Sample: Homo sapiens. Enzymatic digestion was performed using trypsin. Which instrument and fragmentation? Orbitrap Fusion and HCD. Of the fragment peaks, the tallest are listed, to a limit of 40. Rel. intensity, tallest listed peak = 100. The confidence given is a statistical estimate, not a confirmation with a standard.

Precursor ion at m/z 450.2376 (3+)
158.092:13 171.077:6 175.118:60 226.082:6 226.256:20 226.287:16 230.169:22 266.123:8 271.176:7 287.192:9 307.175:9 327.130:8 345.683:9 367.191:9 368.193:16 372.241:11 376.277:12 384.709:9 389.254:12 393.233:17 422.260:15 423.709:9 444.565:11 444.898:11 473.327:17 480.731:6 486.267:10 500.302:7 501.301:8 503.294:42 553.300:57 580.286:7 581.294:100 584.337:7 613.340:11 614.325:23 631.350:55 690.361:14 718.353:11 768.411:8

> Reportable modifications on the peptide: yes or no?
Yes, as follows: a TMT 6/10/11-plex tag on the N-terminus.

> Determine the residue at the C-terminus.
The residue is arginine (R).

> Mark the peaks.
y1	175.118
y3	389.254
y4	503.294
y5	631.350
y6	768.411
y6²⁺	384.709
b1	393.233
b3	581.294
b4	718.353
b5²⁺	423.709
b6²⁺	480.731
y1-NH3	158.092
y2-NH3	271.176
y4-NH3	486.267
y5-H2O	613.340
y5-NH3	614.325
y5-H2O²⁺	307.175
a2	422.260
a3	553.300
a4	690.361
prec-NH3³⁺	444.565
int. HQ	266.123
tag ion	230.169
prec-NH3³⁺+i	444.898

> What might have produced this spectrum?
[+229.1629]-YGMHQNTLR
ID confidence: 99%

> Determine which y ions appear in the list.
y1, y3, y4, y5 and y6.